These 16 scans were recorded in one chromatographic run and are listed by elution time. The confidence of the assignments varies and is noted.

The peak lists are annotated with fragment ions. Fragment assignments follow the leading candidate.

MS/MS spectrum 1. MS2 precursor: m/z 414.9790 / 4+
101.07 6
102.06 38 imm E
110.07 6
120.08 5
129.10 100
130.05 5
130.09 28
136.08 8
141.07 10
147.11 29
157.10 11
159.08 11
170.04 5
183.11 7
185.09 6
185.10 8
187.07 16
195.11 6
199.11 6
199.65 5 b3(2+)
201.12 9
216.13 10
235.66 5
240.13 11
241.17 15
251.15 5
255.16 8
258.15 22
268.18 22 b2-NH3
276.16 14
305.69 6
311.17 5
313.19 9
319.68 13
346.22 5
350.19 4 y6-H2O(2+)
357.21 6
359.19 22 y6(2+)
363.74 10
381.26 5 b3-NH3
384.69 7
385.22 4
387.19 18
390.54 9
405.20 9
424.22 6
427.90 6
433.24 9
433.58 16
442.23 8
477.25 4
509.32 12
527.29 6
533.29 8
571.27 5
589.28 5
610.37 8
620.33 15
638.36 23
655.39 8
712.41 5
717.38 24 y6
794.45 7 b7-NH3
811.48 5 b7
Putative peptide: RKIIENGETEK(+57.02)PVS
Estimated probability: 25%
Also possible: TVVC(+57.02)KHWLRGLC(+57.02)K (prob. 15%); RKIIENGETE(+57.02)KPVS (prob. 10%); another sequence or form (prob. 50%)

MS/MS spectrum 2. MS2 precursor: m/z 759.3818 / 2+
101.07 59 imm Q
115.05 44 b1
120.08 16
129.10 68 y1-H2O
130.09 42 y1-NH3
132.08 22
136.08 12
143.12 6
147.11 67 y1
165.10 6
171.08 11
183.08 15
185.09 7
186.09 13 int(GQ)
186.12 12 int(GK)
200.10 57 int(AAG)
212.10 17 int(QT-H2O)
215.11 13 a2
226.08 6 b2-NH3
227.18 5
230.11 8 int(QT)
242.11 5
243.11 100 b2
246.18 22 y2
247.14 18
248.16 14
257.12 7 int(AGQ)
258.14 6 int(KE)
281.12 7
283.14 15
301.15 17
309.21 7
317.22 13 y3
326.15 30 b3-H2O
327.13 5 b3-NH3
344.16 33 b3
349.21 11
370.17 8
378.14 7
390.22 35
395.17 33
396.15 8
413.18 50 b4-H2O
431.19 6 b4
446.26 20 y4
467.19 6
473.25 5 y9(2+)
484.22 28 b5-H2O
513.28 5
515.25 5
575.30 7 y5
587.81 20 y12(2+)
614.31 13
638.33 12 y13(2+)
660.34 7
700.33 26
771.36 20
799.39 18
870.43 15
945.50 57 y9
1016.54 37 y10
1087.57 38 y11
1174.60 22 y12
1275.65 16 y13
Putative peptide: (+43.01)-AQTSAAGQGKEEAVK
Estimated probability: 85%
Also possible: another sequence or form (prob. 15%)

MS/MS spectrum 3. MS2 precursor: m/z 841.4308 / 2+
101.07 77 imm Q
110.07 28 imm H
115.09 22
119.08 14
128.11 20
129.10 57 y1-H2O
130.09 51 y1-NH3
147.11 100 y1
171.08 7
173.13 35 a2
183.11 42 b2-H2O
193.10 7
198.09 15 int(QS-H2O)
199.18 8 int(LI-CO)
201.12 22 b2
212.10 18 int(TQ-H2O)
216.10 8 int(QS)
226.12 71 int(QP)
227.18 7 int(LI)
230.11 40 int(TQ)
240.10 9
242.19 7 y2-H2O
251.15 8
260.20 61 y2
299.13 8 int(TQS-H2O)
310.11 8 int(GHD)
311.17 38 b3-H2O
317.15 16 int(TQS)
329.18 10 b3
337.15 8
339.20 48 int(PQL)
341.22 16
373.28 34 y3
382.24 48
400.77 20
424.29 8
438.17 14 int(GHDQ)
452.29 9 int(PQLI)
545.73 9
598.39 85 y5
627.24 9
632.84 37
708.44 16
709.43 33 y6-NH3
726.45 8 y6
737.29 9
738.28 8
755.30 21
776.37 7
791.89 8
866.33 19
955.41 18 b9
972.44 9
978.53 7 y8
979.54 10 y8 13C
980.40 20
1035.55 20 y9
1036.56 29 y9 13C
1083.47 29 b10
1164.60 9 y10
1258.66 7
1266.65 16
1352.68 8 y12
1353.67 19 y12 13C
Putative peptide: VTQSTEGHDQPQLIK via the M+1 peak
Estimated probability: 99%
Also possible: nothing close

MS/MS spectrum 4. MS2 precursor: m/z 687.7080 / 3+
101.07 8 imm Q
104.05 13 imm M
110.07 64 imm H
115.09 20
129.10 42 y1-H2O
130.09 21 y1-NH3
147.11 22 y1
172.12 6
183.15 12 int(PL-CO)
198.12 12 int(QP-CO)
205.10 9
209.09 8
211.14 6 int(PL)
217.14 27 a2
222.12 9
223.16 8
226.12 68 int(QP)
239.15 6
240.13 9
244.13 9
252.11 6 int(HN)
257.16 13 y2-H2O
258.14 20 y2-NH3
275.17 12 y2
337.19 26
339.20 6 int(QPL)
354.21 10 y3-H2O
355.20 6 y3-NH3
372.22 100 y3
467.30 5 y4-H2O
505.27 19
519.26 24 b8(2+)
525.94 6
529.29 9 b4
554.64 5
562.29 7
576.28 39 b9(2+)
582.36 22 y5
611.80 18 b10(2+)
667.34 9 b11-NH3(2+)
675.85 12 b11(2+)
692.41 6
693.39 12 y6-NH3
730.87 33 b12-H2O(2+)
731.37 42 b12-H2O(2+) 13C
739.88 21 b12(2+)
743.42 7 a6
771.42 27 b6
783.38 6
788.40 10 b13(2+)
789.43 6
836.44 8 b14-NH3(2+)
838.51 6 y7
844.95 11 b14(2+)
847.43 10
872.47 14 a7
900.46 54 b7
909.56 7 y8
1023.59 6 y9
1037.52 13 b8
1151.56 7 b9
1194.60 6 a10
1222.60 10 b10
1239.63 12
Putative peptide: MLQRIEEHNAKQPLPQK via the M+1 peak
Estimated probability: 99%
Also possible: nothing close

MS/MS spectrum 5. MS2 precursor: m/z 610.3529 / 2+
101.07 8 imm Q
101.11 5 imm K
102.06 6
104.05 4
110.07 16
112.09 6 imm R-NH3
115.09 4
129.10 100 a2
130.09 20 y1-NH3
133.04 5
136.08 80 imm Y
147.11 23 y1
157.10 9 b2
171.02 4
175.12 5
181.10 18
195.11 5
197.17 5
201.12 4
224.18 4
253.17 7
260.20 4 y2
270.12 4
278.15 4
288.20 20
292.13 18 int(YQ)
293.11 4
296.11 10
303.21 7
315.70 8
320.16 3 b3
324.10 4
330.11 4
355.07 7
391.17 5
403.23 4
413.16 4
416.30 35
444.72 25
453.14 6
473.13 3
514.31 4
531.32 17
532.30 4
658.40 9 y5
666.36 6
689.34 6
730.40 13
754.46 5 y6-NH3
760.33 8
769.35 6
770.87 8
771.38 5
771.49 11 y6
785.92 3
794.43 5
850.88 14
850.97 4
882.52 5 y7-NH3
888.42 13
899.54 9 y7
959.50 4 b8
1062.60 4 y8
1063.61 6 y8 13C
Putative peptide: GVYQINRQIK via the M+1 peak
Estimated probability: 99%
Also possible: nothing close

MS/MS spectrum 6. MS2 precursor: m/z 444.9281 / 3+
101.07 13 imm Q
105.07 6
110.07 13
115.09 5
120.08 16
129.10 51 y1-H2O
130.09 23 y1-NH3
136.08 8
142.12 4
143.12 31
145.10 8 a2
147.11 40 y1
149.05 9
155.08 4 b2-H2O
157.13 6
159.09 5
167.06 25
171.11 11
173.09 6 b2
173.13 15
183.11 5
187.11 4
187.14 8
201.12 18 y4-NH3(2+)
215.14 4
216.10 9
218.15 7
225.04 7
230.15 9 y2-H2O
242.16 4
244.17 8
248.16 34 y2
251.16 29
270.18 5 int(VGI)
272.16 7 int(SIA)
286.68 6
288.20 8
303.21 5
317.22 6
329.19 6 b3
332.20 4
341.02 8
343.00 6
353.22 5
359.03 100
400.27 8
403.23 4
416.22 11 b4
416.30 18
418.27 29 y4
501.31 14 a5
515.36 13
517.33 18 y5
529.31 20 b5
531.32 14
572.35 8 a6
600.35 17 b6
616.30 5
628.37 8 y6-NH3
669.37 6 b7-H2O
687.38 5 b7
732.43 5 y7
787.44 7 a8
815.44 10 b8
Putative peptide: TARSIASQVGITK via the M+1 peak
Estimated probability: 99%
Also possible: nothing close

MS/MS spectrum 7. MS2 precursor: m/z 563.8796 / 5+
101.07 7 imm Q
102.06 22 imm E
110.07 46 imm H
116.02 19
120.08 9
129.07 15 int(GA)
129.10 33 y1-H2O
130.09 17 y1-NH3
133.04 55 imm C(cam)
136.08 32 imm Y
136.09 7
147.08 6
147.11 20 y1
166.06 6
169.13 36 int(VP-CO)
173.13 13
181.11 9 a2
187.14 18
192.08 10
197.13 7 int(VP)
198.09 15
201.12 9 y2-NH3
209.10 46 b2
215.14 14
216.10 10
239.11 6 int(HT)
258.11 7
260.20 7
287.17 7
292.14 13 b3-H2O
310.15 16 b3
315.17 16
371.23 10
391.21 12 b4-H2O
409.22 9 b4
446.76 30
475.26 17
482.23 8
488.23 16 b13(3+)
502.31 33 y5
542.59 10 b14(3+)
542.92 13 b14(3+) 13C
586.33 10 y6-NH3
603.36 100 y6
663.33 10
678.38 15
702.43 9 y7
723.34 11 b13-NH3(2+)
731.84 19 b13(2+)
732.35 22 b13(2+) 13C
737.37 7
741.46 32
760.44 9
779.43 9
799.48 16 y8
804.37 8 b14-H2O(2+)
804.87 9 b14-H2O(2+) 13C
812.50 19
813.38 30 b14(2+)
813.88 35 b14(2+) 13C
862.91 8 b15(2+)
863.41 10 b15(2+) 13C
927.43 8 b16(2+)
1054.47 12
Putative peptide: AHTVPAHQDRAYDYVEC(+57.02)PVTGARAK via the M+3 peak
Estimated probability: 99%
Also possible: nothing close

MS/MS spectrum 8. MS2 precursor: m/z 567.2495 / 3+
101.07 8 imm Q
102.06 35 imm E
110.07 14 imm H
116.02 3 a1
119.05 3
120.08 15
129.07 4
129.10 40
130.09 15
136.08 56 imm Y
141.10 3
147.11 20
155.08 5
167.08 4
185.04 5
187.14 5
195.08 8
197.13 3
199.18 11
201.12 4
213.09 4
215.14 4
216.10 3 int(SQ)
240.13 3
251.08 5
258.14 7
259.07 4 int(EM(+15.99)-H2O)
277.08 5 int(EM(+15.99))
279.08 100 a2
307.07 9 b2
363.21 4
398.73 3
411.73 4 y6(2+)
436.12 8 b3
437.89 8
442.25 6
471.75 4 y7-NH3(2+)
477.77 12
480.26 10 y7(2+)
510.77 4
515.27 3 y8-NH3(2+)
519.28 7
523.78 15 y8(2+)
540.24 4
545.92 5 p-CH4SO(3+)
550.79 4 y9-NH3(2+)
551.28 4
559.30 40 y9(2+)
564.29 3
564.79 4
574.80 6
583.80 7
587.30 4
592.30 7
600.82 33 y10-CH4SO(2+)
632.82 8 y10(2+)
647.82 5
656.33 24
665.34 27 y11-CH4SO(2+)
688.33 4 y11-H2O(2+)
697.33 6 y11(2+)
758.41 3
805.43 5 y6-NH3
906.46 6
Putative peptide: C(+39.99)YEM(+15.99)ASHLRRSQY
Estimated probability: 75%
Also possible: another sequence or form (prob. 25%)

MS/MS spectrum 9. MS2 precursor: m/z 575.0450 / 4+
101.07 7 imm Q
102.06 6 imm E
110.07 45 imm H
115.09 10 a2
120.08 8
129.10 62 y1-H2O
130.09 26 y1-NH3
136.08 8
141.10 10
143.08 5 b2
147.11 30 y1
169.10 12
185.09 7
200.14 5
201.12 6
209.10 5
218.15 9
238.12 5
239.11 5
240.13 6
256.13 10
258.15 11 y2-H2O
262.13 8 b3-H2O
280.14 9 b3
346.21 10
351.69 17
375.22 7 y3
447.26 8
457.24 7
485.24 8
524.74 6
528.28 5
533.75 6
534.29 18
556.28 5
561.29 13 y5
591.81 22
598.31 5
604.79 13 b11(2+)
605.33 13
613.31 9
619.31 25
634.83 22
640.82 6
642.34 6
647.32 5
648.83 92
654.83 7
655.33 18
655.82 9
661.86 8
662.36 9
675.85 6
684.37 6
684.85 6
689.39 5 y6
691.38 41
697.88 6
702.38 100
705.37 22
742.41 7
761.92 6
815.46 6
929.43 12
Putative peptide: AAHTAERLDQDINATKADVEK via the M+1 peak
Estimated probability: 90%
Also possible: nothing close

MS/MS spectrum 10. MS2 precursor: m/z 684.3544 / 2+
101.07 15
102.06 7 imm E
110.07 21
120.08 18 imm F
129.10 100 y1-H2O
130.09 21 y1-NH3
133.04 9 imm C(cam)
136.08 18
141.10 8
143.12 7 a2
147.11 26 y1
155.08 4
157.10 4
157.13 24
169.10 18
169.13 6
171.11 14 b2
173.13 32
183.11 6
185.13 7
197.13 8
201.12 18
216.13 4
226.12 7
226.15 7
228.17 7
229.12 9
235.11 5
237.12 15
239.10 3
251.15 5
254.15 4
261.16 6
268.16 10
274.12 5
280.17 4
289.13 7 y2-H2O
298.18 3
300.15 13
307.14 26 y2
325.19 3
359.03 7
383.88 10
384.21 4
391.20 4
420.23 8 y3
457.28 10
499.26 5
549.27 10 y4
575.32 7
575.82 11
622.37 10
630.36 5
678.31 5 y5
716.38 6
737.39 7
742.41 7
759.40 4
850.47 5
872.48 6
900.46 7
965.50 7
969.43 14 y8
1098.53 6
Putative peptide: IGVKGSFEELC(+57.02)K via the M+1 peak
Estimated probability: 99%
Also possible: nothing close

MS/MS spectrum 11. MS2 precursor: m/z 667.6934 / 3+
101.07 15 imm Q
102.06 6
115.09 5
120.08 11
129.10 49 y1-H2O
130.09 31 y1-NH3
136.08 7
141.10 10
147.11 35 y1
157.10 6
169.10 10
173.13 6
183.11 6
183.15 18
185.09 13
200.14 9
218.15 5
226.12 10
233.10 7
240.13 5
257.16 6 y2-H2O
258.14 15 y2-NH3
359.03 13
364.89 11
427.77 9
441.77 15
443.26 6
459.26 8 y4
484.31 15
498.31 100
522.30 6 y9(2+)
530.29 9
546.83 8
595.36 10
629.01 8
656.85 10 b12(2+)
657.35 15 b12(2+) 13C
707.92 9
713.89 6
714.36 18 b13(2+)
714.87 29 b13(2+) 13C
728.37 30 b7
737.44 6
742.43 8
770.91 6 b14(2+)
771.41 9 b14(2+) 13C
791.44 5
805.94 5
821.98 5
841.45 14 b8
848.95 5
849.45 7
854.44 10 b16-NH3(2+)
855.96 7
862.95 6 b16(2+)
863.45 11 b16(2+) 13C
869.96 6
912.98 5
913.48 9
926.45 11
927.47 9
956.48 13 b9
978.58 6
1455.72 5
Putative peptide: DNRGLTALDTVRDLPSQK via the M+2 peak
Estimated probability: 90%
Also possible: nothing close

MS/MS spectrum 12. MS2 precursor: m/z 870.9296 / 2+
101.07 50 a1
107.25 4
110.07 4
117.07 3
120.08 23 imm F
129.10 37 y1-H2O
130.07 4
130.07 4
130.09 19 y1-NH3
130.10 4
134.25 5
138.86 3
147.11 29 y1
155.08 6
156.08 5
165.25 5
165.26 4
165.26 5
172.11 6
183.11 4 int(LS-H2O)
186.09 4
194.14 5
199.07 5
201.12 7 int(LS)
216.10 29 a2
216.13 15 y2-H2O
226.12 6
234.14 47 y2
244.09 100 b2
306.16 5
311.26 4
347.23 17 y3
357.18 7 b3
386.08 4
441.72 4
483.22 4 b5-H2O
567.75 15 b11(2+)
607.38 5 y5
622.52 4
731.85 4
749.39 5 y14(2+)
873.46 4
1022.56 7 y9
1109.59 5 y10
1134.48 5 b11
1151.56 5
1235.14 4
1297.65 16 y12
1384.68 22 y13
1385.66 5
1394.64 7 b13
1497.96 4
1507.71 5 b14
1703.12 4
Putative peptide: (+57.02)-ADLSGMSGSRDLFISK
Estimated probability: 70%
Also possible: another sequence or form (prob. 30%)

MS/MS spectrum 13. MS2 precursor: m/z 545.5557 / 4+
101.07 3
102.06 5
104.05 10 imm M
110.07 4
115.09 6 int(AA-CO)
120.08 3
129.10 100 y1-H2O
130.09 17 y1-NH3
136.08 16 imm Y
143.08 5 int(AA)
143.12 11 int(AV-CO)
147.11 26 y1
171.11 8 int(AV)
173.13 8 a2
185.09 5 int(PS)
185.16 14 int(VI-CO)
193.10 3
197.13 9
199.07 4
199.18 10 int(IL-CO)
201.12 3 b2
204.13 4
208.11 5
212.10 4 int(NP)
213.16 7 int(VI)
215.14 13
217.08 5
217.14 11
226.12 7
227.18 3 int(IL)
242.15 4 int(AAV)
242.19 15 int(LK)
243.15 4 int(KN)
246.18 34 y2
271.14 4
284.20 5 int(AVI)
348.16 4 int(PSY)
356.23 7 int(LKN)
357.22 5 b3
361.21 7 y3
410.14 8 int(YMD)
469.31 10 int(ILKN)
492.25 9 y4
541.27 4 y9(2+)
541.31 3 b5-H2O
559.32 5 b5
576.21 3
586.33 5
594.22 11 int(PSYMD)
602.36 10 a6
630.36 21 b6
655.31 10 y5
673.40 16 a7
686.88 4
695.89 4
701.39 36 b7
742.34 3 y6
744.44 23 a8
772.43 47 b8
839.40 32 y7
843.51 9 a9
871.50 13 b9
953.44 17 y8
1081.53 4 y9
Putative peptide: TVRTTAAAVILKNPSYMDVK via the M+1 peak
Estimated probability: 99%
Also possible: nothing close

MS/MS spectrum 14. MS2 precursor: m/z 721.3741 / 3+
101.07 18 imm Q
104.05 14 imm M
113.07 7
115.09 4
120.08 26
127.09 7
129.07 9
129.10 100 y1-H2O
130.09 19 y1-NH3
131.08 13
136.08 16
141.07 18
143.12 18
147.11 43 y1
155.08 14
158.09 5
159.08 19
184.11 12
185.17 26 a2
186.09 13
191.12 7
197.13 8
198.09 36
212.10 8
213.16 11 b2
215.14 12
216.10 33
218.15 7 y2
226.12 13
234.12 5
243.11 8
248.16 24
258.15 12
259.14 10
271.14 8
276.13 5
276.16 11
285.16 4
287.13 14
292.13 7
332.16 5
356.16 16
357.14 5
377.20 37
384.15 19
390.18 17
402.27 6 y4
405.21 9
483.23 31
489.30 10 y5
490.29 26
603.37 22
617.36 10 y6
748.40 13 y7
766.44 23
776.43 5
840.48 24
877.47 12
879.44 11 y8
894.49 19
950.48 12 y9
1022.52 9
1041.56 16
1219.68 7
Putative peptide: IVKN(+0.98)PDGSLSQAAMMQSALAK via the M+1 peak
Estimated probability: 55%
Also possible: IVKNPDGSLSQ(+0.98)AAMMQSALAK via the M+1 peak (prob. 25%); IVKNPDGSLSQAAMMQSALAK via the M+2 peak (prob. 10%)

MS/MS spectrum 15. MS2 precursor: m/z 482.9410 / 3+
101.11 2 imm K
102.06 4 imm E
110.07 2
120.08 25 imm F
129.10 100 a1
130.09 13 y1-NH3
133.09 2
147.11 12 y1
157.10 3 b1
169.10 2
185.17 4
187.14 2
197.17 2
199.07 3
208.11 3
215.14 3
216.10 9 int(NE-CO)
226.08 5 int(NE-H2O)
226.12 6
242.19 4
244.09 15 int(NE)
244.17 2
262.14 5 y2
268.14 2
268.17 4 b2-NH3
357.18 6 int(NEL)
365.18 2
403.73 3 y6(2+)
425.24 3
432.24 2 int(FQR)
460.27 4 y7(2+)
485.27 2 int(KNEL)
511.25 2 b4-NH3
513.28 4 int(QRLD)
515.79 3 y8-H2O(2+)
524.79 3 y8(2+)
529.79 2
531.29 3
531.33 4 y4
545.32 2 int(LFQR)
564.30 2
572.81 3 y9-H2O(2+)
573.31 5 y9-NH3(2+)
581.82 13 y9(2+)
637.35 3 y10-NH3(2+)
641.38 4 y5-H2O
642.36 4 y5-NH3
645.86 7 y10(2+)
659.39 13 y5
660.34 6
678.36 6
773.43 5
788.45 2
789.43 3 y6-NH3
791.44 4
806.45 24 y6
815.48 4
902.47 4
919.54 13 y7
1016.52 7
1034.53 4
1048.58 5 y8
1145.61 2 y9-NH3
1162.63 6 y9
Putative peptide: (+43.01)-LKNELFQRLDK
Estimated probability: 85%
Also possible: another sequence or form (prob. 15%)

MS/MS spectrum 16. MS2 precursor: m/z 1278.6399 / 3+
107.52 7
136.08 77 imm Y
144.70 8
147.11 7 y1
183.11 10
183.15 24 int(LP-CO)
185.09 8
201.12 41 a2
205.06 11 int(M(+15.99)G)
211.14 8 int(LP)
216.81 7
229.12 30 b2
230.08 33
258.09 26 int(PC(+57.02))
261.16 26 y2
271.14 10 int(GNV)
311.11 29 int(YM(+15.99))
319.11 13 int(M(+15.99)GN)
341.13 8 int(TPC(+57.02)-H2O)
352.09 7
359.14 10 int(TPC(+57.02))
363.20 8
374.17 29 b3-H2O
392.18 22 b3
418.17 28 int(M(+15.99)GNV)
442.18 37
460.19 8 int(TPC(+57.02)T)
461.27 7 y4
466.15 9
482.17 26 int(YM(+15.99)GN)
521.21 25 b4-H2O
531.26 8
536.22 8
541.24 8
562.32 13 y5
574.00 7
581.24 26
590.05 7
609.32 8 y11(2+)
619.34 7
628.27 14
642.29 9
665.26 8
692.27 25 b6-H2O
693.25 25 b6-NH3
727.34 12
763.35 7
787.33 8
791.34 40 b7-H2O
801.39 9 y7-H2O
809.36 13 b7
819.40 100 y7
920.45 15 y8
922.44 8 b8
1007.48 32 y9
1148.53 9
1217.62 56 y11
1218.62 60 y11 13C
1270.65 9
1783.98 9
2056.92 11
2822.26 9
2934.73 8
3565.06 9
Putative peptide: EVYM(+15.99)GNVIQGGEGQAPTRQATLGAGLPISTPC(+57.02)TTVNK via the M+2 peak
Estimated probability: 80%
Also possible: EVYM(+15.99)GNVIQGGEGQ(+0.98)APTRQATLGAGLPISTPC(+57.02)TTVNK via the M+1 peak (prob. 5%); another sequence or form (prob. 15%)

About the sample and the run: In terms of species, the sample is from Mus musculus. Sample conditions: fraction: SAX fraction pH 11. Protein digestion was performed with trypsin. Fragmentation was carried out by HCD.